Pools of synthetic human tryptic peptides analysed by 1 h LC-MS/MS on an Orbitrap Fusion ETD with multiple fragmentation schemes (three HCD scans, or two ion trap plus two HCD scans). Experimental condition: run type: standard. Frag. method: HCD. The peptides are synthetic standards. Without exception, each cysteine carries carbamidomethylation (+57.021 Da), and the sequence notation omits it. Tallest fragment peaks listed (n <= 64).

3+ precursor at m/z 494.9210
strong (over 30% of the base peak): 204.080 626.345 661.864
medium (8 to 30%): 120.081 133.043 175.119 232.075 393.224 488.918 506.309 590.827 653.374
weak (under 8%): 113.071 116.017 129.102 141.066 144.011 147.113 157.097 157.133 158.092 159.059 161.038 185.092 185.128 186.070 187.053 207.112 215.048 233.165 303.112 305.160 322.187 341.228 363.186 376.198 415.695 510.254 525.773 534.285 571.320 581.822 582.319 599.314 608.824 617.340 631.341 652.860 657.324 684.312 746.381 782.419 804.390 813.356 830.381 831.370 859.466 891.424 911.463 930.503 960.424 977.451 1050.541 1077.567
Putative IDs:
  CAALREEFLAFR | 99%
Modifications: only the fixed ones
Calculated monoisotopic mass: 1481.7449 Da
Error: -2.5 ppm
Backbone bonds with an ion: 11 of 11
Precursor neutral mass: 1481.741 Da
Stretches of unproven order: none
Fragment matches: immonium F = 120.081, a1 = 133.043, internal-AL-CO = 157.133, y1-NH3 = 158.092, y1 = 175.119, internal-AL = 185.128, a2 = 204.080, b2 = 232.075, b3 = 303.112, y2-NH3 = 305.160, y2 = 322.187, internal-ALR = 341.228, y3-NH3 = 376.198, y3 = 393.224, b7++ = 415.695, precursor-H2O+++ = 488.918, y4 = 506.309, y8-NH3++ = 525.773, y8++ = 534.285, y9-H2O++ = 581.822, y9-NH3++ = 582.319, y9++ = 590.827, y10-H2O++ = 617.340, y10++ = 626.345, y11-H2O++ = 652.860, y5 = 653.374, y11++ = 661.864, b6-NH3 = 684.312, y6 = 782.419, b7-NH3 = 813.356, b7 = 830.381, y7 = 911.463, b8-NH3 = 960.424, b8 = 977.451, y8-NH3 = 1050.541